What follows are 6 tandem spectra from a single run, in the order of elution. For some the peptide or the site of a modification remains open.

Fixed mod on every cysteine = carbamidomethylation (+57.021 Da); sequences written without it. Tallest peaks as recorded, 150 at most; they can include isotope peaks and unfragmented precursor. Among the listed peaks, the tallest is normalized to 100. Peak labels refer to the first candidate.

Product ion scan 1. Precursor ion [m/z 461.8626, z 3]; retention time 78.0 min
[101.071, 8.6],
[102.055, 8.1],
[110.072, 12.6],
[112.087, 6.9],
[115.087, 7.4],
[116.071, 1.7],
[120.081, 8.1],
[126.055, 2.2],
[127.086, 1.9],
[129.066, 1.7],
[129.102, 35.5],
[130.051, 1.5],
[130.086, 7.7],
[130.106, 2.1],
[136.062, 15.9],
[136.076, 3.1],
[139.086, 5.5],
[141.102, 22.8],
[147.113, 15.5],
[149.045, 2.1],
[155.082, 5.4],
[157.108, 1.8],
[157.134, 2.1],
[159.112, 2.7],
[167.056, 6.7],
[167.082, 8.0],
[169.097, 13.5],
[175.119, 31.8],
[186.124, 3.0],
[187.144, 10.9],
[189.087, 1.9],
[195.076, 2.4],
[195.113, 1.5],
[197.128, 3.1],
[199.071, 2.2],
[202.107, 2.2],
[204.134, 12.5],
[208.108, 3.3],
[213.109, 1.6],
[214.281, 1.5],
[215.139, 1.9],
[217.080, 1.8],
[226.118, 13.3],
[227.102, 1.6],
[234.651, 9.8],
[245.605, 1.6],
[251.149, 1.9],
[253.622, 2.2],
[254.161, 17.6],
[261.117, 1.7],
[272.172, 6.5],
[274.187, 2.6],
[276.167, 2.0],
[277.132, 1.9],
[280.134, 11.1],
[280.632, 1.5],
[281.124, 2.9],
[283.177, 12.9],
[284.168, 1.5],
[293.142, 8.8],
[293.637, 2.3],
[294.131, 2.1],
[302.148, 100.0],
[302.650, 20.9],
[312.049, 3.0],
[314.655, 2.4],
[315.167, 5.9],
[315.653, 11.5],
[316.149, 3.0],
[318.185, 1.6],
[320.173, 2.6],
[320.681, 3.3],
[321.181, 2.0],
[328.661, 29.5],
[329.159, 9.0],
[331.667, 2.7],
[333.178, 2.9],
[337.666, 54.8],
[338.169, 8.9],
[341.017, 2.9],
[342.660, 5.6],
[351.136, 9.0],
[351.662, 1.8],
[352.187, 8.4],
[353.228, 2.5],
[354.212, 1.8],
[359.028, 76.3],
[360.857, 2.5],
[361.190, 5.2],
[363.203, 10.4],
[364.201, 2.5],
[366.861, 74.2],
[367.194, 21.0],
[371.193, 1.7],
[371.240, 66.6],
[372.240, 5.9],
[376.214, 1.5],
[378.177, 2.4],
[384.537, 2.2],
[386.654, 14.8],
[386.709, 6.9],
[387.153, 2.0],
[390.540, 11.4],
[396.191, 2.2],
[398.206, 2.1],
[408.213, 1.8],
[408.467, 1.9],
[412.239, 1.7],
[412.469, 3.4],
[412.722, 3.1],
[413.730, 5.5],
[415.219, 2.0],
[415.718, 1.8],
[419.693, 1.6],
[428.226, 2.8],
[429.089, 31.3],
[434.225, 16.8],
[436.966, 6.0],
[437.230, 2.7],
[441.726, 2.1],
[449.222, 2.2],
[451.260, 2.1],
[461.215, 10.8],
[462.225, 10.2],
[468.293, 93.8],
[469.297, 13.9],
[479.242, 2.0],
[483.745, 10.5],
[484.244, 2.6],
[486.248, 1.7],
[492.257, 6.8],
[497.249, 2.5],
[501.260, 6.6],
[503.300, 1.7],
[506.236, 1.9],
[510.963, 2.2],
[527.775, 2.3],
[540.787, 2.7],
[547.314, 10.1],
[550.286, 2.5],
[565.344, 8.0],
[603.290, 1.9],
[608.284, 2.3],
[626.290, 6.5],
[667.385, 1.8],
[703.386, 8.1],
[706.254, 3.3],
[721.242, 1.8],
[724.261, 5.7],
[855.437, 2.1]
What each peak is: y1 +R 175.119; y2 +V 274.187; y3 +P 371.240; y3++ 186.124; y4 +P 468.293; y4++ 234.651; y5 +P 565.344; y5++ 283.177; b2 +AP 169.097; b4 +QT 398.206; y1-H2O 157.108; y3-H2O 353.228; y3-NH3 354.212; a2 141.102; imm. Q 101.071; imm. R-NH3 112.087; y3 iso1 372.240; y4 iso1 469.297
First choice: APQTS(ph)SS(ph)PPPVR, toss-up, 40%; else APQTS(ph)S(ph)SPPPVR, long shot, 30%; else APQTSS(ph)S(ph)PPPVR, long shot, 15%

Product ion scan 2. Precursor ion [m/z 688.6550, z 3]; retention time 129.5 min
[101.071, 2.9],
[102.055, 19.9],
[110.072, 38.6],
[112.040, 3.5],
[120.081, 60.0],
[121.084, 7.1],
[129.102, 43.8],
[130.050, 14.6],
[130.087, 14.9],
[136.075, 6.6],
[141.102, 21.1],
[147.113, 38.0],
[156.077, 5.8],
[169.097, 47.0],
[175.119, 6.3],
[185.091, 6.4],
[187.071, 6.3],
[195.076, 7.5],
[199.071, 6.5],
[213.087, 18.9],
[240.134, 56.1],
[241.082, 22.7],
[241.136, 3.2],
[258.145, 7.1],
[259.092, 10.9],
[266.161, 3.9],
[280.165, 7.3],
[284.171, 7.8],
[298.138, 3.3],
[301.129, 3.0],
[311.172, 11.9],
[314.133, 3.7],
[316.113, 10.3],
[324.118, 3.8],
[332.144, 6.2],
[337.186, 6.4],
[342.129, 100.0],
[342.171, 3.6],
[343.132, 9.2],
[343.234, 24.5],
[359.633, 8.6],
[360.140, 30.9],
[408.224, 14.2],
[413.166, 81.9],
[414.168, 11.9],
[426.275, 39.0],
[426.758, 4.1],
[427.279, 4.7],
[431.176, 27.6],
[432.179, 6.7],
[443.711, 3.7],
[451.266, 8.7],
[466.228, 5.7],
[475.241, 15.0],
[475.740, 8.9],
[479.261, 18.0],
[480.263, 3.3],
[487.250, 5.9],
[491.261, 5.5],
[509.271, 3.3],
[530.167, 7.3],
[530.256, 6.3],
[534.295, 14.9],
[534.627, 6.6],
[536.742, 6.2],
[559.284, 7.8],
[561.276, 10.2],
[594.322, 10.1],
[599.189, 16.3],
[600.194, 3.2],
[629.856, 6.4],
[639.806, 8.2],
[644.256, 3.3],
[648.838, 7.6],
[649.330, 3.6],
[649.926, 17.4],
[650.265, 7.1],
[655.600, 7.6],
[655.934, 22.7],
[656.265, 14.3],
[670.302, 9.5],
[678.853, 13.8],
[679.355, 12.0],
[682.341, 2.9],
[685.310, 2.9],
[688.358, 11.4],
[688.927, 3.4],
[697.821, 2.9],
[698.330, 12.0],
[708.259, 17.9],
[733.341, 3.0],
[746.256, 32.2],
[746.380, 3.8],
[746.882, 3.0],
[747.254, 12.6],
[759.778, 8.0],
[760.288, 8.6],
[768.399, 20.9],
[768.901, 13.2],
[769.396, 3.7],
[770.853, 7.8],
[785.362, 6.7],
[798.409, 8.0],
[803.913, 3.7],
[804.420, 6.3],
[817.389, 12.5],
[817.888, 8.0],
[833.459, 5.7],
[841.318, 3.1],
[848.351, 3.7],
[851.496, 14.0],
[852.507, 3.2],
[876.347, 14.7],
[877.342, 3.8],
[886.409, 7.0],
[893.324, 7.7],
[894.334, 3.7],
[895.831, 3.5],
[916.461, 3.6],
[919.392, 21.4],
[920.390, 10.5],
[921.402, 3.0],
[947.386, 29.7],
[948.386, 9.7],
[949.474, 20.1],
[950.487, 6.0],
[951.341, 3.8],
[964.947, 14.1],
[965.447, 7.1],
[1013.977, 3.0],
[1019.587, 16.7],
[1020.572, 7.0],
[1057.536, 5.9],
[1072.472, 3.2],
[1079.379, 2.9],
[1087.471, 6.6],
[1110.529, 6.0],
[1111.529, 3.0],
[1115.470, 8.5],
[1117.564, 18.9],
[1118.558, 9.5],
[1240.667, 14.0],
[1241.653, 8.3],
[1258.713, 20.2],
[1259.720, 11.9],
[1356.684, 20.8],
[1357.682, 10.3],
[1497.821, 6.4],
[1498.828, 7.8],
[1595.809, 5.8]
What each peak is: y1 +K 147.113; y3 +PV 343.234; y8 949.474; y8++ 475.241; y10 +PA 1117.564; y10++ 559.284; y13 +PAA 1356.684; y13++ 678.853; y16 +PAA 1595.809; y16++ 798.409; b7 708.259; b9 +PA 876.347; b10 +A 947.386; b12 +PA 1115.470; b16++ 770.853; y1-H2O 129.102; y1-NH3 130.087; y4-H3PO4 426.275; y8-H3PO4 851.496; y10-H3PO4 1019.587; y13-H3PO4 1258.713; y13-H3PO4++ 629.856; b2-H3PO4 199.071; a9 848.351; a10 919.392; internal APA 240.134; internal PAE 298.138; internal APAA 311.172; internal PAAP 337.186; internal PAAPA 408.224; internal PAPAE 466.228; internal PAAPAA 479.261; internal PAPAEK 594.322; imm. E 102.055; internal APA iso1 241.136; y4-H3PO4 iso1 427.279; y8++ iso1 475.740; internal PAAPAA iso1 480.263; y13++ iso1 679.355; a10 iso1 920.390; b10 iso1 948.386; y10 iso1 1118.558; y13-H3PO4 iso1 1259.720; y13 iso1 1357.682
First choice: S(ph)ETAPAAPAAPAPAEKT(ph)PVK, likely, 80%; else SET(ph)APAAPAAPAPAEKT(ph)PVK, long shot, 10%

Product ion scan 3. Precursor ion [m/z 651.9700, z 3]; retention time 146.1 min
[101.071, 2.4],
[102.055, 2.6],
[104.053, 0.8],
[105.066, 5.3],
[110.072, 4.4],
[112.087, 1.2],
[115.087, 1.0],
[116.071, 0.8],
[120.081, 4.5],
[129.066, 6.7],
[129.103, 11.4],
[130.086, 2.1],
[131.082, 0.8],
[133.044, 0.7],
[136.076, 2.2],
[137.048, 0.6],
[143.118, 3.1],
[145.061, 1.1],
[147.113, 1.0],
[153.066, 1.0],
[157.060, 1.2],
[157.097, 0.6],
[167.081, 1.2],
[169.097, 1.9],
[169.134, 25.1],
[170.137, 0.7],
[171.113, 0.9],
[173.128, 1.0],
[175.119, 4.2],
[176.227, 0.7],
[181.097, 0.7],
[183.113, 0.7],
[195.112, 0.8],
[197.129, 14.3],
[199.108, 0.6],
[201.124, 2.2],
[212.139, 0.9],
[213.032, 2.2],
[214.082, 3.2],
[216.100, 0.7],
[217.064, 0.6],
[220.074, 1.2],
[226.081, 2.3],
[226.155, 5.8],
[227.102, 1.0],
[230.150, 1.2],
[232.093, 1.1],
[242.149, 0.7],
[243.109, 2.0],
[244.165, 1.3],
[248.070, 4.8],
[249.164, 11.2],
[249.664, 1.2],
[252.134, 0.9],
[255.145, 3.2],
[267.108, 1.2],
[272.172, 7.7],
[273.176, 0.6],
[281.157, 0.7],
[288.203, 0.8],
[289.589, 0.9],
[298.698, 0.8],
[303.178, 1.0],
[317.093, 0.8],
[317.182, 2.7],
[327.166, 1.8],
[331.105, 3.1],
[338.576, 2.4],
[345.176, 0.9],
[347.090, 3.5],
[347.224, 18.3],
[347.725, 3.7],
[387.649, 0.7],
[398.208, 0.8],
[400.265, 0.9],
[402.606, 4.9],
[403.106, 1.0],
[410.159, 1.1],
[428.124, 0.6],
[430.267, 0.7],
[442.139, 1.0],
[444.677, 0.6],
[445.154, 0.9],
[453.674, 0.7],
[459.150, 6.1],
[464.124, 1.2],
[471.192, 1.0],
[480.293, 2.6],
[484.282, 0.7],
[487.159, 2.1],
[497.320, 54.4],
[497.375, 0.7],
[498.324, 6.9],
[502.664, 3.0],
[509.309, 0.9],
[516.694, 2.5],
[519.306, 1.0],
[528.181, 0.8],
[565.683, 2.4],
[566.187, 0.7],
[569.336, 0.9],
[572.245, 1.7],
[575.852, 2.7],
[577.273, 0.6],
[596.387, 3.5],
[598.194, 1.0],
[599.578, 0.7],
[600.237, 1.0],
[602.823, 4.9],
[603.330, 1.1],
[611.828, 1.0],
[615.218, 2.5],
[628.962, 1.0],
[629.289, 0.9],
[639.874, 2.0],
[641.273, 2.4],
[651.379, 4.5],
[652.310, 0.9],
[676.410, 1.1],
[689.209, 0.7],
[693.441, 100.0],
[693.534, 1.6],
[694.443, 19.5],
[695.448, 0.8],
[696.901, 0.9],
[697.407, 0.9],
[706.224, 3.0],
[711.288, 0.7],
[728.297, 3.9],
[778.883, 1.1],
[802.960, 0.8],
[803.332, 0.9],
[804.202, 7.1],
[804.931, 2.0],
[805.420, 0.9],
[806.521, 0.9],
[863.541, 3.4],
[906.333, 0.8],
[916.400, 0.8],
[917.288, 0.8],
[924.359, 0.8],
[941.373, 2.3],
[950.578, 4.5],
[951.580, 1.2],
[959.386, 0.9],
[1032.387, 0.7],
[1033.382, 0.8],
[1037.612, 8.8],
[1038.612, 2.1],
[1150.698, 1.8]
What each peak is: y1 +R 175.119; y2 +P 272.172; y3 +K 400.265; y4 +P 497.320; y4++ 249.164; y5 +V 596.387; y5++ 298.698; y6 +P 693.441; y6++ 347.224; y7 +I 806.521; y8 +G 863.541; y9 +S 950.578; y10 +S 1037.612; y10++ 519.306; y11 +L 1150.698; y11++ 575.852; y12++ +Q 639.874; y13++ +N 696.901; b2 +SC 248.070; b6 804.202; b7 +L 917.288; y2-NH3 255.145; y4-NH3 480.293; y6-NH3 676.410; y15-H3PO4++ 804.931; b3-H3PO4 317.093; b4-H3PO4 464.124; b6-H3PO4 706.224; a2 220.074; internal GI-CO 143.118; internal SG 145.061; internal PV-CO 169.134; internal GI 171.113; internal LS-CO 173.128; internal LS-H2O 183.113; internal PV 197.129; internal LS 201.124; internal SSG-H2O 214.082; internal PK 226.155; internal SSG 232.093; internal QL 242.149; internal NQ 243.109; internal LSSG 345.176; imm. Q 101.071; imm. M 104.053; imm. R-NH3 112.087; imm. C(cam) 133.044; internal PV-CO iso1 170.137; y4++ iso1 249.664; y2 iso1 273.176; y6++ iso1 347.725; y4 iso1 498.324; y6 iso1 694.443; y6 iso2 695.448; y13++ iso1 697.407; y9 iso1 951.580; y10 iso1 1038.612
First choice: SCS(ph)M(ox)NQLSSGIPVPKPR, near certain, 98%

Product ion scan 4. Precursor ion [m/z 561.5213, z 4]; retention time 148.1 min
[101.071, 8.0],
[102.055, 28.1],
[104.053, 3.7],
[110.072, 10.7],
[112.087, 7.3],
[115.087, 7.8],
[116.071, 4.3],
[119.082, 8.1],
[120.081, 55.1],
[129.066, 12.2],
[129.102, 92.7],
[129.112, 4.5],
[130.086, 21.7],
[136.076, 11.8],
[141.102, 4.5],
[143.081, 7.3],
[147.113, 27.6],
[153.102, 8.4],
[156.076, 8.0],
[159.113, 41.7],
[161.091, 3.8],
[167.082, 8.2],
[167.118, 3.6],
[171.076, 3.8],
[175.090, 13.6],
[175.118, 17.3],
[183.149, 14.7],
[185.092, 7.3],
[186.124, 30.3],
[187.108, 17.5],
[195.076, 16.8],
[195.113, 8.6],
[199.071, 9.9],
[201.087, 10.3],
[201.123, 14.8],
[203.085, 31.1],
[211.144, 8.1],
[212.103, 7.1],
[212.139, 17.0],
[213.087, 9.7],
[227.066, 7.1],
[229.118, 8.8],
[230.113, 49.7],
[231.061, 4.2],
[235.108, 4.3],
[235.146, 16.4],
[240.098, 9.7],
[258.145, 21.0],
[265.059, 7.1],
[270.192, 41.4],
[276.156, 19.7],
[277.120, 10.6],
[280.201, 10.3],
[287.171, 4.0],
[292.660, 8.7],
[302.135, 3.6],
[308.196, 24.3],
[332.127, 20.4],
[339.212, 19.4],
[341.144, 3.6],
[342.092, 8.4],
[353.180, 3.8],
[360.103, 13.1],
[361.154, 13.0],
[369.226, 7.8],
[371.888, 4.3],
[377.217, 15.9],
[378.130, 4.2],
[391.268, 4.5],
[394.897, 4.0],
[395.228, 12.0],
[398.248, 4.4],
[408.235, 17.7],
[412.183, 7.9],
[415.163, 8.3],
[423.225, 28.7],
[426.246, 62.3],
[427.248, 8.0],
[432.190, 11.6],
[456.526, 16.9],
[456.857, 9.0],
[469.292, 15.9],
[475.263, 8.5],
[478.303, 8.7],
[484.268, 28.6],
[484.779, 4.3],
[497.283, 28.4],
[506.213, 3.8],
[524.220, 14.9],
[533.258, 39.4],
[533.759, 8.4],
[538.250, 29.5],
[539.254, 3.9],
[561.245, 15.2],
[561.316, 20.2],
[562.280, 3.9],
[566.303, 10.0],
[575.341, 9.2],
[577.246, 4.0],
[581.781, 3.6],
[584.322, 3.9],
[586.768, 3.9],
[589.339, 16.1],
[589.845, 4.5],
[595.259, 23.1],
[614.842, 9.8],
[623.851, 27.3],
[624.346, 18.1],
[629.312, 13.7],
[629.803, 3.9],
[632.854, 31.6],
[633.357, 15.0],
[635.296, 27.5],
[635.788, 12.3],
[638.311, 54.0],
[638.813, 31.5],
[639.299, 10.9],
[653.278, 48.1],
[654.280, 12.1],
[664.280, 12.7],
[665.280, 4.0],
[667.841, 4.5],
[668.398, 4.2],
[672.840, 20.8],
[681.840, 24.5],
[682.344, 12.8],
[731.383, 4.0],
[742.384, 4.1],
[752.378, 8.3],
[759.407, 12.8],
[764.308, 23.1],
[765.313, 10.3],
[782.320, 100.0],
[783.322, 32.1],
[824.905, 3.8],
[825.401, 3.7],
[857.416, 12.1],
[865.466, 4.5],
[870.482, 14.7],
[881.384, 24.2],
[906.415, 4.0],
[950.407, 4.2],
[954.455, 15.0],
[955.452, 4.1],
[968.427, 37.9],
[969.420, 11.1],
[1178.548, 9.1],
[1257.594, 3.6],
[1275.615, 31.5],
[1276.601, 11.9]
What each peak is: y1 +K 147.113; y2 +E 276.156; y3 +F 423.225; y4 +D 538.250; y5 +D 653.278; y6 +E 782.320; y7 +V 881.384; y8 +S 968.427; y10 +PL 1178.548; y11 +P 1275.615; y11++ 638.311; y15++ 824.905; b2 +RL 270.192; b4 +S(ph)S 524.220; b5 +A 595.259; b10++ 533.258; b11++ +P 581.781; b13++ +LS 681.840; b14++ +V 731.383; y1-H2O 129.102; y1-NH3 130.086; y2-H2O 258.145; y6-H2O 764.308; y7-H2O++ 432.190; y8-H2O 950.407; y11-H2O 1257.594; b3-H3PO4 339.212; b4-H3PO4 426.246; b4-H2O 506.213; b5-H3PO4 497.283; b5-H2O 577.246; b6-H3PO4 584.322; b6-H2O 664.280; b6-H3PO4++ 292.660; b8-H3PO4 742.384; b9-H3PO4 870.482; b10-H3PO4++ 484.268; b12-H3PO4++ 589.339; b13-H3PO4++ 632.854; b13-H2O++ 672.840; a1 129.112; internal SV-CO 159.113; internal PP-CO 167.118; internal PL-CO 183.149; internal GK 186.124; internal SV 187.108; internal PP 195.113; internal LS 201.123; internal PL 211.144; internal VE 229.118; internal DD 231.061; internal FE 277.120; internal TGK 287.171; internal PPL 308.196; internal EDD-H2O 342.092; internal EDD 360.103; internal DDF 378.130; internal PPLS 395.228; imm. E 102.055; imm. R-NH3 112.087; imm. F 120.081; b4-H3PO4 iso1 427.248; b10++ iso1 533.759; y4 iso1 539.254; b12-H3PO4++ iso1 589.845; b13-H3PO4++ iso1 633.357; y11++ iso1 638.813; y5 iso1 654.280; b6-H2O iso1 665.280; b13++ iso1 682.344; y6-H2O iso1 765.313; y6 iso1 783.322; y15++ iso1 825.401
First choice: RLS(ph)SASTGKPPLSVEDDFEK, likely, 80%; else RLSS(ph)ASTGKPPLSVEDDFEK, long shot, 20%

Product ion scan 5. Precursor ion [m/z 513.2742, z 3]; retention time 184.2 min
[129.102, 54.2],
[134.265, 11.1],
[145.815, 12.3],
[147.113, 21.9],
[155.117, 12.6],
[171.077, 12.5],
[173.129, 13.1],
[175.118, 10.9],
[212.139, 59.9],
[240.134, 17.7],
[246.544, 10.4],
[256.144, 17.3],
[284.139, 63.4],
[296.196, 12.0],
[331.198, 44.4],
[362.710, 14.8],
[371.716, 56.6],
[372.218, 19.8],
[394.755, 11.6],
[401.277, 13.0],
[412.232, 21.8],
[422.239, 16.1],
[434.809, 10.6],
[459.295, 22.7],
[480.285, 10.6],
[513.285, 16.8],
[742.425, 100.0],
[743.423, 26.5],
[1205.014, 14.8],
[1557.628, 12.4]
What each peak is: y1 +K 147.113; y3 +PS 331.198; y4 +K 459.295; y6 +PW 742.425; y6++ 371.716; y7++ +T 422.239; y1-H2O 129.102; y6-H2O++ 362.710; b2-H3PO4 171.077; internal PW-CO 256.144; internal PW 284.139; internal PWK 412.232; internal TPWK 513.285; y6++ iso1 372.218; y6 iso1 743.423
First choice: TS(ph)IISLTPWKPSK, toss-up, 60%; else T(ph)SIISLTPWKPSK, long shot, 25%; else TSIIS(ph)LTPWKPSK, long shot, 10%

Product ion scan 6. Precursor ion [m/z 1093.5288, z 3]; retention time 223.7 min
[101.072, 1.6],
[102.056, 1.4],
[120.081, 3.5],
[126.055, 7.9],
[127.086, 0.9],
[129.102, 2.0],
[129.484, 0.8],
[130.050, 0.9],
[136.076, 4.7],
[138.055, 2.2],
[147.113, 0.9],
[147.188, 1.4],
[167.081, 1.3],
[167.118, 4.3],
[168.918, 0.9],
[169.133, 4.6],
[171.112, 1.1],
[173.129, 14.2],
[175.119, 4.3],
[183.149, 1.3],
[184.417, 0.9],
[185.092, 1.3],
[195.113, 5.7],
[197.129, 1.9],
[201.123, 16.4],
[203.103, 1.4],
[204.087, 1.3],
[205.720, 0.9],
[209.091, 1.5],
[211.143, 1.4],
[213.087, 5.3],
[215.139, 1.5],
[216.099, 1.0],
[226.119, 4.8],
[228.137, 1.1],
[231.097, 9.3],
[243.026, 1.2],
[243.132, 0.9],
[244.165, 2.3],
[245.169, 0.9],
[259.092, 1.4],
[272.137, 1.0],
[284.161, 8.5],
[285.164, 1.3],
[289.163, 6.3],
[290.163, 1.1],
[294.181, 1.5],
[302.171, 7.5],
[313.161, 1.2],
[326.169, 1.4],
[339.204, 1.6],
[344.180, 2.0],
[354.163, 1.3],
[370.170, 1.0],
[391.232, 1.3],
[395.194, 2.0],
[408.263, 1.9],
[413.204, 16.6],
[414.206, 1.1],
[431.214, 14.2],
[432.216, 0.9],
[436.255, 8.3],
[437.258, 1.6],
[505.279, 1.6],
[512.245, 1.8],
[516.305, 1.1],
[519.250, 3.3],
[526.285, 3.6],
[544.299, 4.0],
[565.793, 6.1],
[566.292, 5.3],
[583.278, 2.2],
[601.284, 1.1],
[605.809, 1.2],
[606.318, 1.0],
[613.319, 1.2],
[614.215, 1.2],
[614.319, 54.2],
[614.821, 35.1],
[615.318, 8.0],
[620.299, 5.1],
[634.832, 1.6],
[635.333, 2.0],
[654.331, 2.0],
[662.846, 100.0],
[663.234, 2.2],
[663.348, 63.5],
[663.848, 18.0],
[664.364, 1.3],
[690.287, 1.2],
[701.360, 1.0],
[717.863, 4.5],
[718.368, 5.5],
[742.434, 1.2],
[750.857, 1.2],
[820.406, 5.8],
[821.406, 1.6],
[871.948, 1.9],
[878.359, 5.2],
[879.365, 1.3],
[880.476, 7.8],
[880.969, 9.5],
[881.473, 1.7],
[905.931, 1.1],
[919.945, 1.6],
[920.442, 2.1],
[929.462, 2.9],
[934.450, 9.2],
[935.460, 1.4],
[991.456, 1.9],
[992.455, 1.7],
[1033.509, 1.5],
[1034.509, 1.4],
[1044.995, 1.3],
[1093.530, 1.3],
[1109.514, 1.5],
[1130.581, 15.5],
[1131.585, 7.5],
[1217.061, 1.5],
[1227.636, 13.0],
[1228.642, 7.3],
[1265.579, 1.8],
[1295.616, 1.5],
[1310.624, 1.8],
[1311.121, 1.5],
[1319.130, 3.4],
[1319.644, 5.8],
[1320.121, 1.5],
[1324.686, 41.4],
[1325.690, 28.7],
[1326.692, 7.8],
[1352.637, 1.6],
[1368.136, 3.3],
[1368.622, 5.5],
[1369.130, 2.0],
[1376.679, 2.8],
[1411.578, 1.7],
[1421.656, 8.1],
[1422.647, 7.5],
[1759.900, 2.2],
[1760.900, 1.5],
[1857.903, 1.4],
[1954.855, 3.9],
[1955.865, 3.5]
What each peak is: y1 +R 175.119; y2 +N 289.163; y4 +TE 519.250; y5 +T 620.299; y7 +SL 820.406; y8 +N 934.450; y9 +V 1033.509; y10 +P 1130.581; y10++ 565.793; y11 +P 1227.636; y11++ 614.319; y12 +P 1324.686; y12++ 662.846; y16 1759.900; y16++ 880.476; y24++ 1368.136; b2 +SL 201.123; b3 +T 302.171; b4 +E 431.214; b5 +I 544.299; b10 1109.514; b11 +R 1265.579; b12 +S 1352.637; b17 1954.855; y2-NH3 272.137; y11-NH3++ 605.809; y12-NH3++ 654.331; y13-H2O++ 717.863; y13-NH3++ 718.368; y16-NH3++ 871.948; y24-H3PO4++ 1319.130; b3-H2O 284.161; b4-H2O 413.204; b5-H2O 526.285; b6-H2O 613.319; b13-H3PO4 1421.656; a2 173.129; a5 516.305; parent+++ 1093.530; internal PP-CO 167.118; internal PV-CO 169.133; internal PL-CO 183.149; internal TT-H2O 185.092; internal PP 195.113; internal PV 197.129; internal TT 203.103; internal PL 211.143; internal TE-H2O 213.087; internal LT 215.139; internal QP 226.119; internal TE 231.097; internal EI 243.132; internal PPV 294.181; internal LTE-H2O 326.169; internal PLQ 339.204; internal LTE 344.180; internal PPPV 391.232; internal PPLQ 436.255; internal PPPVN 505.279; imm. Q 101.072; imm. E 102.056; imm. F 120.081; b3-H2O iso1 285.164; b4-H2O iso1 414.206; b4 iso1 432.216; internal PPLQ iso1 437.258; y10++ iso1 566.292; y11++ iso1 614.821; y11++ iso2 615.318; y12++ iso1 663.348; y12++ iso2 663.848; y7 iso1 821.406; y8 iso1 935.460; y9 iso1 1034.509; y10 iso1 1131.585; y11 iso1 1228.642; y12 iso1 1325.690; y12 iso2 1326.692; b13-H3PO4 iso1 1422.647; y16 iso1 1760.900; b17 iso1 1955.865
First choice: SLTEISTDFDRSS(ph)PPLQPPPVNSLTTENR, very likely, 95%

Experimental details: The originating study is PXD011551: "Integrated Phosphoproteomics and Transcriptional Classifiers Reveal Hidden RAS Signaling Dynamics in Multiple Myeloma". The sample was obtained from Homo sapiens. Protein cleavage by trypsin. Recorded with HCD fragmentation (instrument: Q Exactive Plus).